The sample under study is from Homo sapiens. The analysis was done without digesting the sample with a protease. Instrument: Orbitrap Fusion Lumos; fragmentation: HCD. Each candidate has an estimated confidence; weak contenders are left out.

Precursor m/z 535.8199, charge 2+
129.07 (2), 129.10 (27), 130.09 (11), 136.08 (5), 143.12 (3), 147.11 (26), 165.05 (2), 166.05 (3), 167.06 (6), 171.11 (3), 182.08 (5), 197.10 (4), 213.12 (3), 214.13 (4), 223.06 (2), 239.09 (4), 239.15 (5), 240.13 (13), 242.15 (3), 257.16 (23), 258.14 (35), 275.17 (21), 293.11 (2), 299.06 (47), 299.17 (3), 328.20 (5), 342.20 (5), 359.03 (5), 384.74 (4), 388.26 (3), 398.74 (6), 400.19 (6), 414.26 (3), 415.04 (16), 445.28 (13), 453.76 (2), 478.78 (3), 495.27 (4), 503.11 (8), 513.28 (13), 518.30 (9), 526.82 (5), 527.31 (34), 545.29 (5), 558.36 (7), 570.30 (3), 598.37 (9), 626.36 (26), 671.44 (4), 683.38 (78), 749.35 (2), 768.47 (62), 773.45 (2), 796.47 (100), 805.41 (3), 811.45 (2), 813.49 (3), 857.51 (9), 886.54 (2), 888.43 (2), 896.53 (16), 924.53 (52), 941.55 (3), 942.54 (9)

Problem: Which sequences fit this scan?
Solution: GRGEIIGIQK - 99%

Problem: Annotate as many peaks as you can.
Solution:
| m/z | ion |
|---|---|
| 129.10 | y1-18 |
| 130.09 | y1-17 |
| 143.12 | IG-28 internal |
| 147.11 | y1 |
| 171.11 | IG internal |
| 197.10 | b2-17 |
| 214.13 | b2 |
| 242.15 | IQ internal |
| 257.16 | y2-18 |
| 258.14 | y2-17 |
| 275.17 | y2 |
| 299.17 | GIQ internal |
| 342.20 | b7(2+) |
| 388.26 | y3 |
| 398.74 | b8(2+) |
| 400.19 | b4 |
| 445.28 | y4 |
| 453.76 | b9-18(2+) |
| 495.27 | b5-18 |
| 513.28 | b5 |
| 526.82 | precursor-18(2+) |
| 527.31 | precursor-17(2+) |
| 558.36 | y5 |
| 598.37 | a6 |
| 626.36 | b6 |
| 671.44 | y6 |
| 683.38 | b7 |
| 768.47 | a8 |
| 796.47 | b8 |
| 857.51 | y8 |
| 896.53 | a9 |
| 924.53 | b9 |